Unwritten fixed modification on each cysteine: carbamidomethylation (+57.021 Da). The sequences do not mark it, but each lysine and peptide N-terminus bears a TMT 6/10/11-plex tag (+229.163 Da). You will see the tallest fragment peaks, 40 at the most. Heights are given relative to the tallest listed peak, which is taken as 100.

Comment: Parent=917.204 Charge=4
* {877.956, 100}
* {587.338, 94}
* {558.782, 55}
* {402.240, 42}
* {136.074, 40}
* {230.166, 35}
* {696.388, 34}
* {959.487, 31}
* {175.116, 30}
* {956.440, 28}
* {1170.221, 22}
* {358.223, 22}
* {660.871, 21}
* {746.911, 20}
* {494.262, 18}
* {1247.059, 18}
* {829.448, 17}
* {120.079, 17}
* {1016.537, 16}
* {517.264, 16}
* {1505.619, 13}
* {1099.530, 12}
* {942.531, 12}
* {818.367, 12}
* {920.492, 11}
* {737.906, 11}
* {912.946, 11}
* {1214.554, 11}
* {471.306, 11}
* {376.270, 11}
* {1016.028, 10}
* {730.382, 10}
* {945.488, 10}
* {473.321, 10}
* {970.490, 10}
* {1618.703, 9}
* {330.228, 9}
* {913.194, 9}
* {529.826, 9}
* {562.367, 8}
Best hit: QITKEDFATFDYILCMDESNLRDLNR
Reliability: 0.99
Modifications: only the fixed ones
Share of listed intensity explained: 87%
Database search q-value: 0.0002
Source protein: Low molecular weight phosphotyrosine protein phosphatase (Acp1, Q9D358)
Taxon: Mus musculus
Residues whose order the peaks leave open: T3-E5, F10-D11, L14-D17, S19-R22, L24-N25
Ions assigned:
* {877.956, 100} [b_11 2+]
* {587.338, 94} [b_6 2+]
* {558.782, 55} [y_9 2+]
* {402.240, 42} [y_3]
* {136.074, 40} [imm Y]
* {230.166, 35} [intact tag]
* {696.388, 34} [b_8 2+]
* {959.487, 31} [b_12 2+]
* {175.116, 30} [y_1]
* {956.440, 28} [y_15 2+]
* {1170.221, 22} [n/a]
* {358.223, 22} [b_1]
* {660.871, 21} [b_7 2+]
* {746.911, 20} [b_9 2+]
* {494.262, 18} [y_8 2+]
* {1247.059, 18} [y_20 2+]
* {829.448, 17} [n/a]
* {120.079, 17} [imm F]
* {1016.537, 16} [b_13 2+ isotope]
* {517.264, 16} [y_4]
* {1505.619, 13} [y_12-NH3]
* {1099.530, 12} [y_9-NH3]
* {942.531, 12} [n/a]
* {818.367, 12} [y_13 2+]
* {920.492, 11} [n/a]
* {737.906, 11} [b_9-H2O 2+]
* {912.946, 11} [prec-NH3 4+]
* {1214.554, 11} [y_10-NH3]
* {471.306, 11} [b_2]
* {376.270, 11} [n/a]
* {1016.028, 10} [b_13 2+]
* {730.382, 10} [n/a]
* {945.488, 10} [n/a]
* {473.321, 10} [n/a]
* {970.490, 10} [y_8-NH3]
* {1618.703, 9} [y_13-NH3]
* {330.228, 9} [a_1]
* {913.194, 9} [prec-NH3 4+ isotope]
* {529.826, 9} [b_5 2+]
* {562.367, 8} [n/a]

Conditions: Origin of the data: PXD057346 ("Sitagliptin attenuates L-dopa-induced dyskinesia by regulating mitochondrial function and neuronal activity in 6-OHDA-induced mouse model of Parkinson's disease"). Origin (species): Mus musculus. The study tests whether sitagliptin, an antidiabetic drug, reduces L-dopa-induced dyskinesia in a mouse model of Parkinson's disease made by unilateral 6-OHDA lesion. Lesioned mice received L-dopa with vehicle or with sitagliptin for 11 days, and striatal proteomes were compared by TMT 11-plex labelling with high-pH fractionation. The sample: run type: fraction series; material: striatum; mixed conditions: vehicle + L-dopa and sitagliptin + L-dopa; fraction: fraction 07. Digestion was done with trypsin. The peptide ions were fragmented by HCD; the mass spectrometer was Orbitrap Exploris 240.